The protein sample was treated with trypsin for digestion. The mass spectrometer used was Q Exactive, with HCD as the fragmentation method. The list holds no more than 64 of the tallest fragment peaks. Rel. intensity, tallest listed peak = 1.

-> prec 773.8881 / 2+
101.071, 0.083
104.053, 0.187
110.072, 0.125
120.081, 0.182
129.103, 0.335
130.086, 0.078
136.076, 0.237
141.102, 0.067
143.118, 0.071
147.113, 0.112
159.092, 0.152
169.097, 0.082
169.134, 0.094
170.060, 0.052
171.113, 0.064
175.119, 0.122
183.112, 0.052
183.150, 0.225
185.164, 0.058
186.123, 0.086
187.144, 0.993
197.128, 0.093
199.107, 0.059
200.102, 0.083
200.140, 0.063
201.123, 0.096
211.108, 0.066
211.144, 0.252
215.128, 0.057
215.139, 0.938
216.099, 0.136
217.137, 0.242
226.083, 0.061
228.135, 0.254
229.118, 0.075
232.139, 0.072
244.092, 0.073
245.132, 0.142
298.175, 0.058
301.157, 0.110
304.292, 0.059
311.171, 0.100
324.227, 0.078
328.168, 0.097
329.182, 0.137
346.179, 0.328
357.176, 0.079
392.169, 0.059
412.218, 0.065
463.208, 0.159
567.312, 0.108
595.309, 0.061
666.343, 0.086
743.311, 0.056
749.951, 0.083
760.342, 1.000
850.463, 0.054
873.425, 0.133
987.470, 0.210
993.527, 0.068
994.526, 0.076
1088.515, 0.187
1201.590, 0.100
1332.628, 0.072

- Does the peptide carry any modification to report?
  Yes, specifically carbamidomethylation on C12.

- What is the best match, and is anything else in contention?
  1) TLMLTNLPAEAC(+57.02)GR (high)

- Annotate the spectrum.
  175.119 y1; 232.139 y2; 392.169 y3; 463.208 y4; 760.342 y7; 873.425 y8; 987.470 y9; 1088.515 y10; 1201.590 y11; 1332.628 y12; 215.139 b2; 346.179 b3; 743.311 y7-NH3; 197.128 b2-H2O; 328.168 b3-H2O; 187.144 a2; 141.102 PA-CO internal; 169.097 PA internal; 183.150 LP-CO internal; 200.140 NL-CO internal; 211.144 LP internal; 216.099 TN internal; 217.137 LM-CO internal; 228.135 NL internal; 245.132 LM internal; 311.171 LTN-H2O internal; 329.182 LTN internal; 104.053 imm(M)

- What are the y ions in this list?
  y1, y2, y3, y4, y7, y8, y9, y10, y11 and y12.

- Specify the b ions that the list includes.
  b2 and b3.